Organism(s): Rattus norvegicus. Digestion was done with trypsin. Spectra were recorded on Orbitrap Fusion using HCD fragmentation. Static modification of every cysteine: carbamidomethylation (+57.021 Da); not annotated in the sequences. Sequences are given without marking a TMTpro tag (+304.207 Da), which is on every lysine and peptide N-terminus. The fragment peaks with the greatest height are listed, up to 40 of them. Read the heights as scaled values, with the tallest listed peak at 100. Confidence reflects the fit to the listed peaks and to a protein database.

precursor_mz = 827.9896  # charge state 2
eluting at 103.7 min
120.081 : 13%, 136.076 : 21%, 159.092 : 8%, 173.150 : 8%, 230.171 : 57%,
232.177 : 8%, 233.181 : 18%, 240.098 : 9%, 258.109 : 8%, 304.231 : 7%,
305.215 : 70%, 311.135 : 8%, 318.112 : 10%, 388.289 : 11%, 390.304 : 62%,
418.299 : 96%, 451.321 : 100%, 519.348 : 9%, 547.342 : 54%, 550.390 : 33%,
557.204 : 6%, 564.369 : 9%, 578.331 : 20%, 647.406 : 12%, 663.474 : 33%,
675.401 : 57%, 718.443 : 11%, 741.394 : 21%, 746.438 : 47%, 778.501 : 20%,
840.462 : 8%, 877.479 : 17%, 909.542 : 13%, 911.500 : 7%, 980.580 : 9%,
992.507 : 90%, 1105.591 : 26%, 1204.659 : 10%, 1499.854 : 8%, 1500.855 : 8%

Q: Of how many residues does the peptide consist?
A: A total of 9 residues.

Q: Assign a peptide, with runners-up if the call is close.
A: IEQAMDLVK (0.99)

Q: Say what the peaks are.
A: 240.10 [internal EQ-H2O], 258.11 [internal EQ], 305.22 [cleaved tag], 318.11 [internal AMD], 390.30 [a1], 418.30 [b1], 451.32 [y1], 519.35 [a2], 547.34 [b2], 550.39 [y2], 647.41 [a3], 663.47 [y3], 675.40 [b3], 718.44 [a4], 746.44 [b4], 778.50 [y4], 877.48 [b5], 909.54 [y5], 980.58 [y6], 992.51 [b6], 1105.59 [b7], 1204.66 [b8]

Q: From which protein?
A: TSC22 domain family protein 1 (Tsc22d1, P62501), residues 961 to 969; number of other genes with the same peptide: 4.

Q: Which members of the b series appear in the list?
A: b1, b2, b3, b4, b5, b6, b7 and b8.

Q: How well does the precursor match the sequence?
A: The error is +1.6 ppm relative to the theoretical m/z of 827.9883.

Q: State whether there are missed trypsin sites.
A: There are none.